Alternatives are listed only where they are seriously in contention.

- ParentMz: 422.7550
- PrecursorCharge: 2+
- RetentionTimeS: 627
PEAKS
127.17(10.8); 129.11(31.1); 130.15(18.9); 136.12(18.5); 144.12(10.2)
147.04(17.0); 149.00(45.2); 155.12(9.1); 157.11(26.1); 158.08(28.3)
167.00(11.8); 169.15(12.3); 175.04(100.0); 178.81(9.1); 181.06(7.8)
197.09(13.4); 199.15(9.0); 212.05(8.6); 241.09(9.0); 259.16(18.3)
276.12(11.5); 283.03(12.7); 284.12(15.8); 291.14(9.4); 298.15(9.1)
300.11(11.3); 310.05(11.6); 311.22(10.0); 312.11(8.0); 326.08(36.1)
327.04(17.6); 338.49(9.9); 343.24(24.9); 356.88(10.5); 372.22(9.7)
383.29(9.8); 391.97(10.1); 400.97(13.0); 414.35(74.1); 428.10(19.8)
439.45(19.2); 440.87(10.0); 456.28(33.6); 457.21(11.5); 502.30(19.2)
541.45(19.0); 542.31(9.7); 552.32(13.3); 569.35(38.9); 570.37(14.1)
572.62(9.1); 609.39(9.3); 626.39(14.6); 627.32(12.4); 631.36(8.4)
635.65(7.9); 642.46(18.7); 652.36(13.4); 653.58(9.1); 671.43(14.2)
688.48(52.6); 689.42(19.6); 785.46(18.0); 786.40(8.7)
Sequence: RGELLTR
Match confidence: 0.99
PTMs: none
Elemental formula: C35H65N13O11
Theoretical neutral mass: 843.4926 Da
Precursor error: +3.3 ppm
Bonds covered: 6 of 6
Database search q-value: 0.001
Precursor neutral mass: 843.495 Da
What each peak is: 175.04 y1; 276.12 y2; 502.30 y4; 631.36 y5; 688.48 y6; 343.24 b3; 456.28 b4; 569.35 b5; 157.11 y1-18; 158.08 y1-17; 259.16 y2-17; 372.22 y3-17; 197.09 b2-17; 326.08 b3-17; 552.32 b5-17; 652.36 b6-18; 129.11 a1; 457.21 b4 13C; 570.37 b5 13C; 689.42 y6 13C

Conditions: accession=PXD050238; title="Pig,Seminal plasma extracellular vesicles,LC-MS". Taxon: Sus scrofa domesticus. Extracellular vesicles isolated from seminal plasma by differential ultracentrifugation and 0.22 µm filtration; lysed in 8 M urea, reduced, alkylated, trypsin-digested by FASP; C18 nano-LC with 12-step separation on Orbitrap Fusion, data-dependent MS/MS. Sample conditions: strain: Yorkshire; material: seminal plasma extracellular vesicles; extract: ultracentrifugation-isolated vesicles, urea lysis, FASP trypsin digest. The digesting enzyme was trypsin. Instrument: Orbitrap Fusion; fragmentation: HCD. The fragment scans are low resolution (about ±0.5 m/z).